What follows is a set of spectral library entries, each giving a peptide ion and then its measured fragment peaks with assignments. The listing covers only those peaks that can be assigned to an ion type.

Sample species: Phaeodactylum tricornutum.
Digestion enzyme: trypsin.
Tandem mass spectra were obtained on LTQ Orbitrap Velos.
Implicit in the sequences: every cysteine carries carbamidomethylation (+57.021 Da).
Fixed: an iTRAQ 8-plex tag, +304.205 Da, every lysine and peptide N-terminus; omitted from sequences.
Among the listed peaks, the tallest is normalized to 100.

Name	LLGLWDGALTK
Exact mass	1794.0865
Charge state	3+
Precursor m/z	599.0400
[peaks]
552.363  100 (y_2)
1130.649  70 (b_8)
701.484  65 (b_4)
451.315  59 (y_1)
665.447  40 (y_3)
593.031  39 (precursor-18^3+)
159.092  24 (W immonium)
1059.611  22 (b_7)
531.377  17 (b_2)
418.293  16 (b_1)
588.401  16 (b_3)
908.529  15 (y_6)
793.507  14 (y_5)
333.227  14 (y_3^2+)
359.134  12 (WDG internal)
1002.587  12 (b_6)
887.562  11 (b_5)
276.685  10 (y_2^2+)
302.113  9 (WD internal)
305.210  7 (whole tag)
736.493  6 (y_4)
647.435  6 (y_3-18)
1243.739  6 (b_9)
324.221  5 (y_3-18^2+)
547.810  5 (y_7^2+)
890.522  5 (y_6-18)
1112.646  4 (b_8-18)
215.139  4 (LT internal)
388.250  4 (y_5-18^2+)
END
Chance of being right: 0.99

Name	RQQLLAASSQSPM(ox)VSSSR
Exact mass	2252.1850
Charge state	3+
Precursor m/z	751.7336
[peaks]
507.821  100 (b_6^2+)
543.338  77 (b_7^2+)
472.303  67 (b_5^2+)
730.406  57 (precursor-64^3+)
715.376  46 (y_7-64)
415.760  42 (b_4^2+)
745.735  39 (precursor-18^3+)
779.375  37 (y_7)
175.119  37 (y_1)
586.857  30 (b_8^2+)
694.402  30 (b_10^2+)
390.191  27 (y_7^2+)
436.215  26 (y_4)
737.923  26 (b_11^2+)
866.406  23 (y_8)
685.397  23 (b_10-18^2+)
END
Chance of being right: 0.99